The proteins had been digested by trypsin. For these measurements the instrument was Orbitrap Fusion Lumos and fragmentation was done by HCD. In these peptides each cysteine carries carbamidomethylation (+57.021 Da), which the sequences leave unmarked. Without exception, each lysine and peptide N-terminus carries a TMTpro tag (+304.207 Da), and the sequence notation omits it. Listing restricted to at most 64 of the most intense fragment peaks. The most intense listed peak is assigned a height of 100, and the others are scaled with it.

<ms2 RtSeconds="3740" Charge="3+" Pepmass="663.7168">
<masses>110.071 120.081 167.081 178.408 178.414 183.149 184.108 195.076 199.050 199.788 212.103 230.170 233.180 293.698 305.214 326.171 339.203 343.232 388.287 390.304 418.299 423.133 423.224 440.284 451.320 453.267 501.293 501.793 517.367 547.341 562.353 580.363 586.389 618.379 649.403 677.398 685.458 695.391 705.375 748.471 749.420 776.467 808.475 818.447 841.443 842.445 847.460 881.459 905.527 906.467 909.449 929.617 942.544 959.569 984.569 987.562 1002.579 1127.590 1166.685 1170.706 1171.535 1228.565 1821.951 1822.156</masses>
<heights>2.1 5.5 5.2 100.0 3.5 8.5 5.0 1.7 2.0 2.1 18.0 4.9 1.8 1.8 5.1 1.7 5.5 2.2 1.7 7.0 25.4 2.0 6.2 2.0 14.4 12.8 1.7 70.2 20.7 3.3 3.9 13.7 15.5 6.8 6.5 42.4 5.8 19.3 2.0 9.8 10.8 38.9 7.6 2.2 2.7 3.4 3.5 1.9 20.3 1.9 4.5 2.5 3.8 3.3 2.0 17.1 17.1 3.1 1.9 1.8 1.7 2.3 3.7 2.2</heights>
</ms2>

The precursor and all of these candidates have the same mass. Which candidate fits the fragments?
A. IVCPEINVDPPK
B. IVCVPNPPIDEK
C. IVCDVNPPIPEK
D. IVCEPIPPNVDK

Best fit: B

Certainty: high, 99%
Fragment assignments: {"184.108": "int(PN-CO)", "212.103": "int(PN)", "305.214": "tag ion", "326.171": "int(PID)", "390.304": "a1", "418.299": "b1", "423.224": "int(PPID)", "451.320": "y1", "453.267": "y5++", "501.793": "y6++", "517.367": "b2", "562.353": "y2-H2O", "580.363": "y2", "649.403": "a3", "677.398": "b3", "695.391": "y3", "748.471": "a4", "776.467": "b4", "808.475": "y4", "905.527": "y5", "959.569": "a6", "984.569": "y6-H2O", "987.562": "b6", "1002.579": "y6"}